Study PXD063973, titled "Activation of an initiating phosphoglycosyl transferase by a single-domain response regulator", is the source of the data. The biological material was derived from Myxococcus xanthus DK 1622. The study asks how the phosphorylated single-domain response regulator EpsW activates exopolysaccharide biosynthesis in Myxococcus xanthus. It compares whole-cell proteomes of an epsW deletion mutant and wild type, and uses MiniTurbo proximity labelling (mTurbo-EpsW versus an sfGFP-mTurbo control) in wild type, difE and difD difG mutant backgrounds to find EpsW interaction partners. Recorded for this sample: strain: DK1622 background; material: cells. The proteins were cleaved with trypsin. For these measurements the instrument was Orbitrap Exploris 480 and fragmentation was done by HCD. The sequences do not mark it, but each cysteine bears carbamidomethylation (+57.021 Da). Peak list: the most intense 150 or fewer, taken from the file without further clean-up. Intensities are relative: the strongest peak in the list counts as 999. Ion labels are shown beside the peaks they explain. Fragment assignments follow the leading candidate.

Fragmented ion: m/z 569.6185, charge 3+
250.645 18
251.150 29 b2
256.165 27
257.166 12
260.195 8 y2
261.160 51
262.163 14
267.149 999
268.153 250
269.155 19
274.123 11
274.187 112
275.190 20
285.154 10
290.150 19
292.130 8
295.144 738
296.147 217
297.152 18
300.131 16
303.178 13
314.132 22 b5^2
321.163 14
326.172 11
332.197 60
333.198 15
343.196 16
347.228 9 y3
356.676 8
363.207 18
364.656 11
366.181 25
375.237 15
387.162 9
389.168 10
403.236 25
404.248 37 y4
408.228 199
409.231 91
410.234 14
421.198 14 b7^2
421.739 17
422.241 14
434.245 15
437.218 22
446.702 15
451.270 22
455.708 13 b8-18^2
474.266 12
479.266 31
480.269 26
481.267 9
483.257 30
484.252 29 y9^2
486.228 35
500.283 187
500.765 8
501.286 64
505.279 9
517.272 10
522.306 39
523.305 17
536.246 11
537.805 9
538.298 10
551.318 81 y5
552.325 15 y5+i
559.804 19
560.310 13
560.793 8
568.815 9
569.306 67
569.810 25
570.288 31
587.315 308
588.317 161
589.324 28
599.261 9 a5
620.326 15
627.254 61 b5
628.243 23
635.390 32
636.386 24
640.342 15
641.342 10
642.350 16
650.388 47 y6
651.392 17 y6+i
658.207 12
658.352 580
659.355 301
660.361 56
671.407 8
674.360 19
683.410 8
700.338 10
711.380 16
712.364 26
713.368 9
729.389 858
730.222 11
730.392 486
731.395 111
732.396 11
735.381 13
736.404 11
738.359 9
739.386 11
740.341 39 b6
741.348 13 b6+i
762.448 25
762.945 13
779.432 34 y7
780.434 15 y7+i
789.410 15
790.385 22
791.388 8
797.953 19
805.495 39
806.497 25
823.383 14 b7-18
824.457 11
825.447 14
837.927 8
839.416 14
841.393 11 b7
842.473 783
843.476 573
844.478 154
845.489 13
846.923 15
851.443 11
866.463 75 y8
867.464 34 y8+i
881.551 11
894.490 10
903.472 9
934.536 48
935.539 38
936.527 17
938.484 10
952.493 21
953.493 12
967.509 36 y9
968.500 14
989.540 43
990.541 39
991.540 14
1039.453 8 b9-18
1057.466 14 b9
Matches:
- IHSECLTSEVFGSLK | good
Mods: only the fixed ones | Chemical formula: C74H119N19O25S | Calculated monoisotopic mass: 1705.8345 Da | Precursor mass error: -0.5 ppm | Backbone bonds with an ion: 10 of 14 | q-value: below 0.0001 | Protein match: GTP cyclohydrolase-2 (ribA, Q1D4N5) | Protein positions: 66-80 | Species: Myxococcus xanthus | Order taken from the database: I1-H2, S3-C5, L14-K15
Likely also present: FFLAASPEVR [z=2] - y2 (274.187), b2 (295.144), b3 (408.228), b4 (479.266), y4 (500.283), y5 (587.315), y6 (658.352), y7 (729.389), y8 (842.473), y9 (989.540)